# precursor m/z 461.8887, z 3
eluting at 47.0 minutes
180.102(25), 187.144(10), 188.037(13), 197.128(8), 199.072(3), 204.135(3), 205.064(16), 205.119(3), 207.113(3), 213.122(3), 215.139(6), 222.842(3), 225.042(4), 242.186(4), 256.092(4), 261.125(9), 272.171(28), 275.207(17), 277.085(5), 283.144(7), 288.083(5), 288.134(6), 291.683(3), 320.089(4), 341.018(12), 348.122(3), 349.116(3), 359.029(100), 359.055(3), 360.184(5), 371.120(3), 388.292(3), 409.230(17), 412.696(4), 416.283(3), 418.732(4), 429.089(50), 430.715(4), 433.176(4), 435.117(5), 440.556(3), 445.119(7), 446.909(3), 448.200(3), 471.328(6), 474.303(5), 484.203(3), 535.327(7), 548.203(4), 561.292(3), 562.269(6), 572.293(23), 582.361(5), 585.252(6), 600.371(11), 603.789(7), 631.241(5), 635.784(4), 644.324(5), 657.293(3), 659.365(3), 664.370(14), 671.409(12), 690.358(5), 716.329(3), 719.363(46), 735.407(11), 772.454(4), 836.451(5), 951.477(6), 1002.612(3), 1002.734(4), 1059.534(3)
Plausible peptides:
#1 LM(ox)GDDTAEM(ox)IKK (0.99)
Modified residues: oxidation on M2 and oxidation on M9; Calculated monoisotopic mass: 1382.6422 Da; Explained intensity: 25%; Order taken from the database: G3-D4
Annotation: 275.207 is y(2), 664.370 is y(5), 671.409 is y(6)-64, 735.407 is y(6), 600.371 is y(5)-64, 261.125 is b(2), 197.128 is b(2)-64, 603.789 is y(11)-64^2, 535.327 is y(4), 585.252 is b(6)-64, 951.477 is y(8), 562.269 is y(10)^2, 471.328 is y(4)-64, 836.451 is y(7), 631.241 is b(6)-18, 433.176 is b(4), 772.454 is y(7)-64, 418.732 is y(7)^2, 548.203 is b(5), 635.784 is y(11)^2, 440.556 is prec-64^3, 388.292 is y(3), 1059.534 is y(10)-64, 484.203 is b(5)-64

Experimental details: The sample under study is from Chlorobaculum tepidum TLS. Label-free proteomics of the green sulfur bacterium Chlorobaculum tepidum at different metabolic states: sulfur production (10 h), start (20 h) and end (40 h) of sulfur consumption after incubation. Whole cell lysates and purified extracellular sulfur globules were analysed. Sample conditions: material: whole cell lysate; time: 40 hours post incubation. The digest was prepared with trypsin. Fragmentation technique: HCD.